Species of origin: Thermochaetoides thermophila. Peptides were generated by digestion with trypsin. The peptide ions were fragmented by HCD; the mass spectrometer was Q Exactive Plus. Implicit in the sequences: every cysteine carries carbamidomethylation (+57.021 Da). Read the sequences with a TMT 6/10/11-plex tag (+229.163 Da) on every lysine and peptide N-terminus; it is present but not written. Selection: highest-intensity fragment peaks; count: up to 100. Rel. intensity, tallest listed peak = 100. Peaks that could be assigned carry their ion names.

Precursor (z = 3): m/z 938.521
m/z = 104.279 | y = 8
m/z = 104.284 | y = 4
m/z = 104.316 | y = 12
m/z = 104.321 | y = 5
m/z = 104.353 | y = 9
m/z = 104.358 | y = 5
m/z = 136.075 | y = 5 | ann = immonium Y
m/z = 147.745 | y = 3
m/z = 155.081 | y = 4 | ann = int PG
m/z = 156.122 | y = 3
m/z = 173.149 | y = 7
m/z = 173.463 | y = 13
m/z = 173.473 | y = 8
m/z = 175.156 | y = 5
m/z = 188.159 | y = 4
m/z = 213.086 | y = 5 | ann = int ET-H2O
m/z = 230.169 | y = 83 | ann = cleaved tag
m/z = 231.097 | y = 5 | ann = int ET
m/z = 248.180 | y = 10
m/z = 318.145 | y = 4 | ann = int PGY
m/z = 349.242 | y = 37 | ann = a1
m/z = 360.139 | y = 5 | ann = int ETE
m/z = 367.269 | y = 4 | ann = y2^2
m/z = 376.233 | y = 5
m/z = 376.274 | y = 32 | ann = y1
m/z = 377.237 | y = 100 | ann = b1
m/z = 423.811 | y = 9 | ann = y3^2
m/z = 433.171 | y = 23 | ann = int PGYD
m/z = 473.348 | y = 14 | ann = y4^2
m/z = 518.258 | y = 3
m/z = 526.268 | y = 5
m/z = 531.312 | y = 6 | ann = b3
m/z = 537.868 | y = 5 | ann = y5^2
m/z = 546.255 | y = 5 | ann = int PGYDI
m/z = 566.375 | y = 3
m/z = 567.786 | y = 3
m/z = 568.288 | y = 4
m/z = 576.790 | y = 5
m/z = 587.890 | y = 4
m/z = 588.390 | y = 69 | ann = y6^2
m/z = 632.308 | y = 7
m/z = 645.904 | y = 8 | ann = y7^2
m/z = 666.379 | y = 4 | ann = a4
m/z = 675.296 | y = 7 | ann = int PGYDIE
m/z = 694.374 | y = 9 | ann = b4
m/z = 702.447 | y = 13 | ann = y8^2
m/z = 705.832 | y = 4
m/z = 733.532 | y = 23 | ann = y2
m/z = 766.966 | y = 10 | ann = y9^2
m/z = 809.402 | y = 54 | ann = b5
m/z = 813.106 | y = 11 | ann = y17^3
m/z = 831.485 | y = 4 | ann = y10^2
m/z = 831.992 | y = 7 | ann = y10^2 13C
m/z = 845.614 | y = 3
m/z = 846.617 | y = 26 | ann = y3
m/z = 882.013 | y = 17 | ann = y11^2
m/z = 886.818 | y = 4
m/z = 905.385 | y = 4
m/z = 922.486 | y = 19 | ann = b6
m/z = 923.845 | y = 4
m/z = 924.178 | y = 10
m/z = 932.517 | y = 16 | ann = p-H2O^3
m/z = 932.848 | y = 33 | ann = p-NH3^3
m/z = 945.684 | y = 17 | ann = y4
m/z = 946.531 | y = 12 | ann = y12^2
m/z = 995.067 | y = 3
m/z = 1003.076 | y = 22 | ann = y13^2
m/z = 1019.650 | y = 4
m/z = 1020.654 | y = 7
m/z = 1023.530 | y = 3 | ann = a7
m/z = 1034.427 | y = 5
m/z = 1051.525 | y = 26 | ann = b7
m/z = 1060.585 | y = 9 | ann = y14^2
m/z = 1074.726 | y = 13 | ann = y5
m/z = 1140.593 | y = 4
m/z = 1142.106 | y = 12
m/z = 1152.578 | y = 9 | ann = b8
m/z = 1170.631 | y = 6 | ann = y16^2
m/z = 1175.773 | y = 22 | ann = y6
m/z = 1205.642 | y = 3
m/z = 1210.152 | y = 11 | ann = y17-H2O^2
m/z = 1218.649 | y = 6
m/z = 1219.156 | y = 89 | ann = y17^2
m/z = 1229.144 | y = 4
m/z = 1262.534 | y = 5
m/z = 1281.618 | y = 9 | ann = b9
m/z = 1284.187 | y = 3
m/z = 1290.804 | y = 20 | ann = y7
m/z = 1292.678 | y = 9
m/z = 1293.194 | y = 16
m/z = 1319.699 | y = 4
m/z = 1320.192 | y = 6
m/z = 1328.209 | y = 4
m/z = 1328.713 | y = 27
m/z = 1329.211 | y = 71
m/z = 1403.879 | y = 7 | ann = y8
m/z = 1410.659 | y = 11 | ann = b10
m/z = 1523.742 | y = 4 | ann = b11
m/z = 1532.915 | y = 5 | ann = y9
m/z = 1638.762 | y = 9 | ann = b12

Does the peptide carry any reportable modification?
No, there is none to report.

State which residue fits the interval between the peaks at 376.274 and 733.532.
The match is lysine (K) with a TMT 6/10/11-plex tag: gap 357.258, residue mass 357.258.

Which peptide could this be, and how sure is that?
FPGYDIETEELDTEVLKK, 99%